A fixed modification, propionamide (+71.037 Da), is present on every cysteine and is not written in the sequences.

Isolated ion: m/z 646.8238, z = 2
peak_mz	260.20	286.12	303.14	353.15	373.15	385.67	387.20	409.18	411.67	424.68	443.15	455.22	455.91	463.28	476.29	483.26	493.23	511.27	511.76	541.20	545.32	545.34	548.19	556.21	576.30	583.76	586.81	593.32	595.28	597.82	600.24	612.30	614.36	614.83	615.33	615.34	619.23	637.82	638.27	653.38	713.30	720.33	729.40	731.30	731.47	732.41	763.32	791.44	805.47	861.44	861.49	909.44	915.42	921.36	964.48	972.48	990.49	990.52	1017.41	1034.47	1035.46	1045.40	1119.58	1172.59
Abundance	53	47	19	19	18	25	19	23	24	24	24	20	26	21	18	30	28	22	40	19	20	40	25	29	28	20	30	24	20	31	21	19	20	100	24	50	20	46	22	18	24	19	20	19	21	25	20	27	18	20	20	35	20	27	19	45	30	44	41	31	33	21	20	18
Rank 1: CKEENCAILK [90%]
Modified residues: only the fixed ones
Monoisotopic mass: 1291.6264 Da
Precursor error: +5.1 ppm
Share of listed intensity explained: 16%
Bonds covered: 4 of 9
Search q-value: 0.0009
Species: Homo sapiens
Observed mass: 1291.633 Da
Interpreted peaks:
260.20,y2
286.12,b2-NH3
637.82,parent-H2O++
972.48,y8-H2O
990.49,y8
732.41,y6
861.44,y7
303.14,b2

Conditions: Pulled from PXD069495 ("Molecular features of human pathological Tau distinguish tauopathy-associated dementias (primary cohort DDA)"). Biological source: Homo sapiens. Sample details: material: cerebral cortex; clinical group: chronic traumatic encephalopathy; extract: sarkosyl-insoluble fraction. The digestion used trypsin. Instrument | timsTOF Pro.